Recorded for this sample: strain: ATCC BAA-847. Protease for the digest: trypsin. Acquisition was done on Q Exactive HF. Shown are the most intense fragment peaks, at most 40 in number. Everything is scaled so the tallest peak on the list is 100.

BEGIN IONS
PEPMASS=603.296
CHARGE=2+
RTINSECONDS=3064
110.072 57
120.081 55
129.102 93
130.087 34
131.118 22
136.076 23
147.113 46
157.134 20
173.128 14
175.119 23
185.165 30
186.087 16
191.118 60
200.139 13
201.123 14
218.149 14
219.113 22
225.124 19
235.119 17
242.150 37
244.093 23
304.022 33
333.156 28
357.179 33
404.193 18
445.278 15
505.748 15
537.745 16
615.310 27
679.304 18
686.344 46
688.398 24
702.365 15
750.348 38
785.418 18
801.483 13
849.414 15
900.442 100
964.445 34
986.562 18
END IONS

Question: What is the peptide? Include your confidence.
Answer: IQDVAEEVM(+15.99)R - 0.99

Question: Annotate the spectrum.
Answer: 900.44 (y(8)-CH4SO); 686.34 (y(6)-CH4SO); 750.35 (y(6)); 242.15 (b(2)); 964.45 (y(8)); 357.18 (b(3)); 615.31 (y(5)-CH4SO); 175.12 (y(1)); 225.12 (b(2)-NH3); 679.30 (y(5)); 404.19 (y(3)-NH3); 785.42 (y(7)-CH4SO); 537.75 (y(9)-H2O++); 849.41 (y(7))
Probable second peptide in the scan: AFNALKDNIAK (2+, m/z 602.84): 147.11 (y(1)); 218.15 (y(2)); 219.11 (b(2)); 333.16 (b(3)); 445.28 (y(4)); 688.40 (y(6)); 801.48 (y(7)); 986.56 (y(9))